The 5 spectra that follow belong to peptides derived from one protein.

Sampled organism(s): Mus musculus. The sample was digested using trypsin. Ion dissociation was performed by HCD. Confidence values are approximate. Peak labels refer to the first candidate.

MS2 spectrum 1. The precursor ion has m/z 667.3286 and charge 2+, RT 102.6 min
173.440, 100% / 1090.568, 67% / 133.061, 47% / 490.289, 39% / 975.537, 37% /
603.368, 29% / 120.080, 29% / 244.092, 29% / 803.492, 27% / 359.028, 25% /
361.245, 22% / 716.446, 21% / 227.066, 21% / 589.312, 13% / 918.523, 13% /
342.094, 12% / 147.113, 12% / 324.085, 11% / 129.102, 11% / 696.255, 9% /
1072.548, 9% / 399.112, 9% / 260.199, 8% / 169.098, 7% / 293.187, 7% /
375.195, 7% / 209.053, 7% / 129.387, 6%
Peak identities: y1 (147.113), y2 (260.199), y3 (361.245), y4 (490.289), y5 (603.368), y6 (716.446), y7 (803.492), y8 (918.523), y9 (975.537), y10 (1090.568), b2 (244.092), y1-H2O (129.102), y10-H2O (1072.548), b2-NH3 (227.066), b3-NH3 (342.094), b4-NH3 (399.112)
Call: DQDGDSIIETLK (near certain)

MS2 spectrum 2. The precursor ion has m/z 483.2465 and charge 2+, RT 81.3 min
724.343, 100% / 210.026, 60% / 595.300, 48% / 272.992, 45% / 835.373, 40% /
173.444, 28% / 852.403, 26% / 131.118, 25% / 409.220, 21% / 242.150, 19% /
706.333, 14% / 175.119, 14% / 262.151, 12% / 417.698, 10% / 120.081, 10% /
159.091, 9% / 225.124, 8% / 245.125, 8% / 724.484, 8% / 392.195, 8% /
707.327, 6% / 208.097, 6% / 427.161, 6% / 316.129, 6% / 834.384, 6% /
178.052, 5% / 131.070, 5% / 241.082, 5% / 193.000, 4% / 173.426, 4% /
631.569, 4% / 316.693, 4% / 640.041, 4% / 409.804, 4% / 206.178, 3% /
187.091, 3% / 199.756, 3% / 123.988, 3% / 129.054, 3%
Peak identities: y1 (175.119), y2 (262.151), y3 (409.220), y4 (595.300), y5 (724.343), y6 (852.403), b2 (242.150), y2-NH3 (245.125), y3-NH3 (392.195), y5-H2O (706.333), y6-H2O (834.384), y6-NH3 (835.373), y6-H2O^2+ (417.698), b2-NH3 (225.124), internal EW (316.129), imm. F (120.081), imm. W (159.091)
Call: LQEWFSR (near certain)

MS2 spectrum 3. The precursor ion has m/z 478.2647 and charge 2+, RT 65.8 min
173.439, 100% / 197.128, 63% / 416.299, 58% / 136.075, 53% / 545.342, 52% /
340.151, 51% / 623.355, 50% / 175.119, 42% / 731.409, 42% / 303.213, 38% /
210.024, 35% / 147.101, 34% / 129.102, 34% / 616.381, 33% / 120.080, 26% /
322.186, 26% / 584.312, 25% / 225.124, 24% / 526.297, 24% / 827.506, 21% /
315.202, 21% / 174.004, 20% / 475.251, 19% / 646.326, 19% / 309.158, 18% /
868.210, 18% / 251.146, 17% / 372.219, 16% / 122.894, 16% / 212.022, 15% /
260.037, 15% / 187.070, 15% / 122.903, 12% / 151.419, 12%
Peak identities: y1 (175.119), y2 (303.213), y3 (416.299), y4 (545.342), y5 (616.381), y6 (731.409), b2 (225.124), b3 (340.151), a2 (197.128)
Call: (-17.03)-QLDAEIKR (near certain)

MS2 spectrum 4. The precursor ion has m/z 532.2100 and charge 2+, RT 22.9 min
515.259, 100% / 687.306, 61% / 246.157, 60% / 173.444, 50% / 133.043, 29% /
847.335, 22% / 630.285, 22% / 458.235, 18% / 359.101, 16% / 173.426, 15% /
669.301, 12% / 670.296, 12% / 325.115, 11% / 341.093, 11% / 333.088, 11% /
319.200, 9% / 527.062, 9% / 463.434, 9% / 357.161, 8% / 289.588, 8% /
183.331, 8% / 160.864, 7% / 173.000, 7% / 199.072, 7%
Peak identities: y2 (246.157), y4 (458.235), y5 (515.259), y6 (630.285), y7 (687.306), y8 (847.335), y7-H2O (669.301), b2-H2O (199.072), b3-H2O (359.101), internal C(+57.02)GD (333.088), imm. C(cam) (133.043)
Call: ESC(+57.02)GDGPDAR (near certain)

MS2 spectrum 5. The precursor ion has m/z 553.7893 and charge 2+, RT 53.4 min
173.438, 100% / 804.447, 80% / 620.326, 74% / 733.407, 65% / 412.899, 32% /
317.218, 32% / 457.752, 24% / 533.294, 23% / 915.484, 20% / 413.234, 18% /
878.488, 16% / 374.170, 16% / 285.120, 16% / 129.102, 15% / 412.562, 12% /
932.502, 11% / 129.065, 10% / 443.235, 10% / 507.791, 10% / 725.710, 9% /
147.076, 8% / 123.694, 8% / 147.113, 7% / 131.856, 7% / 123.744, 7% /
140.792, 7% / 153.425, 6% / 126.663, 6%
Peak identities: y1 (147.113), y3 (317.218), y5 (533.294), y6 (620.326), y7 (733.407), y8 (804.447), y9 (932.502), b4 (374.170), y1-H2O (129.102), y9-NH3 (915.484), y9-H2O^2+ (457.752), b3-H2O (285.120), a2 (147.076)
Call: SSQALSTDGLK (near certain)

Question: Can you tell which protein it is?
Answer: Kinesin-like protein KIF27 (Kif27, Q7M6Z4).

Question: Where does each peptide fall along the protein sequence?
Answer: LQEWFSR (439-445), ESCGDGPDAR (565-574), QLDAEIKR (868-875), SSQALSTDGLK (976-986), DQDGDSIIETLK (1186-1197).

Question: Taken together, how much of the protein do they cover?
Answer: The coverage comes to 48 of 1394 residues, or 3%.